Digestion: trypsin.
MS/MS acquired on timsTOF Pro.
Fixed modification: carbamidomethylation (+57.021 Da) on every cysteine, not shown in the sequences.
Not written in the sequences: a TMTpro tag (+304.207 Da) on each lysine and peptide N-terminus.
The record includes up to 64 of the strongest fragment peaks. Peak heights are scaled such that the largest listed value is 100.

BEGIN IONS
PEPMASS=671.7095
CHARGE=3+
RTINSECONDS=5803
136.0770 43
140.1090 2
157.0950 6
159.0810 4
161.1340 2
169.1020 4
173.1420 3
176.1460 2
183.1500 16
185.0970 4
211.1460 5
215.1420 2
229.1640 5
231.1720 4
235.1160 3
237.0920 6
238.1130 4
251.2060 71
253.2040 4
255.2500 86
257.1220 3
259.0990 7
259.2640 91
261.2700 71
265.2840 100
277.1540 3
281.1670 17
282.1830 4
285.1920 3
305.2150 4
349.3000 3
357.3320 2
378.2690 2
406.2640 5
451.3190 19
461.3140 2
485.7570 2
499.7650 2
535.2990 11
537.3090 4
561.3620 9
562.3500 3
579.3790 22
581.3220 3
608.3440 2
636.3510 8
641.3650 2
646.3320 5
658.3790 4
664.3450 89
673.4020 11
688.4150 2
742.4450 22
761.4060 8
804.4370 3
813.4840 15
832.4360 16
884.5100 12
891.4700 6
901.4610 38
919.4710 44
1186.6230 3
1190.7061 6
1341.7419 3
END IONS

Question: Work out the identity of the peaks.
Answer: 451.3190 y1 +K | 579.3790 y2 +Q | 742.4450 y3 +Y | 813.4840 y4 +A | 884.5100 y5 +A | 804.4370 y12^2+ | 406.2640 b1 +T | 535.2990 b2 +E | 664.3450 b3 +E | 761.4060 b4 +P | 832.4360 b5 +A | 919.4710 b6 +S | 562.3500 y2-NH3 | 646.3320 b3-H2O | 901.4610 b6-H2O | 378.2690 a1 | 636.3510 a3 | 891.4700 a6 | 282.1830 internal PLA | 136.0770 imm(Y) | 305.2150 whole tag

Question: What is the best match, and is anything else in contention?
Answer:
#1 TEEPASPLAAYQK 99%

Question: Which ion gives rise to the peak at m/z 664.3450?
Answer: The signal at m/z 664.3450 corresponds to b3, namely the first 3 residues (TEE), charge 1+.

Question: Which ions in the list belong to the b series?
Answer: b1, b2, b3, b4, b5 and b6.